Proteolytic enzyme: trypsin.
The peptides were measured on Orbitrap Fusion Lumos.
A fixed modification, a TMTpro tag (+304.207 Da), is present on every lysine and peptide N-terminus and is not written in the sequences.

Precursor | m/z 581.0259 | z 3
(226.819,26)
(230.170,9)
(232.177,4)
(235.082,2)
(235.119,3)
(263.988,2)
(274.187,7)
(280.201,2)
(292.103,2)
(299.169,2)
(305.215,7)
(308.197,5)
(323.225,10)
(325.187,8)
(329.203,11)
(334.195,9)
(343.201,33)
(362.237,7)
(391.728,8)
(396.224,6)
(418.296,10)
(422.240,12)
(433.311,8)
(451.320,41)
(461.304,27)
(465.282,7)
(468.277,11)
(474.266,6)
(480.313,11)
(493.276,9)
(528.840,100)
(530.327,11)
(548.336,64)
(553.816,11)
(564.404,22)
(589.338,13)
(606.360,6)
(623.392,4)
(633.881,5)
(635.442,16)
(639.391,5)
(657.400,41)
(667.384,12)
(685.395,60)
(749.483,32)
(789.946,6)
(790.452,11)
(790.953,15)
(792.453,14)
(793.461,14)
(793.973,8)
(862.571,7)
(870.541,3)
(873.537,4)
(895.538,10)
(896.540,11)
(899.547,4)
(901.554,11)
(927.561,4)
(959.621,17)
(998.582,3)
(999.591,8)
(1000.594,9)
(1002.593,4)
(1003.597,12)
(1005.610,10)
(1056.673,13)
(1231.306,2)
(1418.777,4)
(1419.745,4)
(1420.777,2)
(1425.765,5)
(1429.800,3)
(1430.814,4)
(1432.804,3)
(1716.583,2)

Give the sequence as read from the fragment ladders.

Precursor: m/z 581.0259; charge: 3+; neutral mass: 1740.056 Da.

y ladder, read from the C-terminal end, beginning with water plus a proton (19.018):
y1 451.320: +432.302 = K(+304.21)
y2 564.404: +113.084 = L/I
y3 635.442: +71.038 = A
y4 749.483: +114.041 = N
y5 862.571: +113.088 = L/I
y6 959.621: +97.050 = P
y7 1056.673: +97.052 = P
From the last y ion to the whole peptide (MH+): 684.39 = unidentified residues

b series, N-terminal end first, starting from the mass of a proton (1.007):
b1 362.237: +361.230 = G with the terminal +304.21
b2 461.304: +99.067 = V
b3 548.336: +87.032 = S
b4 685.395: +137.059 = H

The match is GVSHPPINALK (calculated mass 1740.054 Da). Telling L from I takes more than these masses.

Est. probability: 99%
Ions assigned: internal-HP (235.119), internal-INA (299.169), intact tag (305.215), internal-PPI (308.197), internal-PIN (325.187), b4-18^2 (334.195), b4^2 (343.201), b1 (362.237), b5^2 (391.728), internal-PINA (396.224), internal-PPIN (422.240), a2 (433.311), y1 (451.320), b2 (461.304), y6^2 (480.313), internal-PPINA (493.276), y7^2 (528.840), b3-18 (530.327), b3 (548.336), b8^2 (553.816), y2 (564.404), b9^2 (589.338), internal-PPINAL (606.360), y3 (635.442), a4 (657.400), b4-18 (667.384), b4 (685.395), y4 (749.483), y5 (862.571), y6 (959.621), y7 (1056.673)